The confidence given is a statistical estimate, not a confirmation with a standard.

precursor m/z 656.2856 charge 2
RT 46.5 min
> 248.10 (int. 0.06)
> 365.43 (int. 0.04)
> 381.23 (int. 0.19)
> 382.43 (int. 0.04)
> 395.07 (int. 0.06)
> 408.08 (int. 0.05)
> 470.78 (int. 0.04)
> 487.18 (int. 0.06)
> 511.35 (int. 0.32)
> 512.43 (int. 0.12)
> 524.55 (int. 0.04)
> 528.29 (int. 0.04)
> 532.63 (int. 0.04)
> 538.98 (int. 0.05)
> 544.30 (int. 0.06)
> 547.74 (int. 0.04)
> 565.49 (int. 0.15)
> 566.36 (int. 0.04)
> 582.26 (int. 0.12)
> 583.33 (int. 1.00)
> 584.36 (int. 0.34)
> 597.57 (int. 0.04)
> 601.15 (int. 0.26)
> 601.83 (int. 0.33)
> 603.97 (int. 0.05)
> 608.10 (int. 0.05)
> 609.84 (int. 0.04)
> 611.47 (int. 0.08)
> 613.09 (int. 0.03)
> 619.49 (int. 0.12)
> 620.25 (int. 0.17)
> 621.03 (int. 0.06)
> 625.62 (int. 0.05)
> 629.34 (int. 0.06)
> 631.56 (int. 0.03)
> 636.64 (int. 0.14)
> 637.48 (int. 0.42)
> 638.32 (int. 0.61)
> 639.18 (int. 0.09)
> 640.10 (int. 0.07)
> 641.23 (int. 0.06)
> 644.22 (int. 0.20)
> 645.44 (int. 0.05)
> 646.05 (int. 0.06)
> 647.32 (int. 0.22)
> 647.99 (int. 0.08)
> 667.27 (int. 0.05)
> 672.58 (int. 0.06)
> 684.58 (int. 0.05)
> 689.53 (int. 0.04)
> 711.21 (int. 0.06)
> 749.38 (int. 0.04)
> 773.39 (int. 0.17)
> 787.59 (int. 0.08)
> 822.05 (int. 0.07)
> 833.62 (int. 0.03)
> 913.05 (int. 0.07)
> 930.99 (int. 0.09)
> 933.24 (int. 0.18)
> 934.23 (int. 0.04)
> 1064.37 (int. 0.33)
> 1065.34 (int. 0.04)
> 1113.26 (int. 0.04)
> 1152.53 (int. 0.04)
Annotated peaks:
ion	m/z
b2	248.10
y3	381.23
b4	538.98
y4	544.30
y5	601.15
precursor-H2O^2+	647.32
b6	711.21
y7	773.39
b8	930.99
y8	933.24
y8 isotope	934.23
y9	1064.37
y9 isotope	1065.34
b10-H2O	1113.26
Top hit: SC[Carbamidomethyl]MC[Carbamidomethyl]TAGYSLR[Label:13C(6)] (firm, 99%)
Modified residues: carbamidomethylation on C2, carbamidomethylation on C4 and a heavy SILAC label on R11 | Calculated monoisotopic mass: 1310.5513 Da | Matched intensity: 23% | Cleavages seen: 6 of 10 | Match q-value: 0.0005 | Source protein: Prolow-density lipoprotein receptor-related protein 1 (Lrp1, Q91ZX7) | Residues: 1871-1881 | Organism: Mus musculus | Observed mass: 1310.557 Da | Order not shown by the fragments: S1-C2, T5-A6, S9-R11

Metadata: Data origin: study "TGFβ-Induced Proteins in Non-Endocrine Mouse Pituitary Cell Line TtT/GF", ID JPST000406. The specimen is from Mus musculus. Sample conditions: strain: TtT/GF; material: cultured cells; silac mix: vehicle (light) and SB431542 TGFβ receptor I inhibitor (heavy); fraction: fraction 20. Proteins were proteolysed with trypsin. Source instrument: LTQ Orbitrap. Fragment tolerance: 0.5 m/z.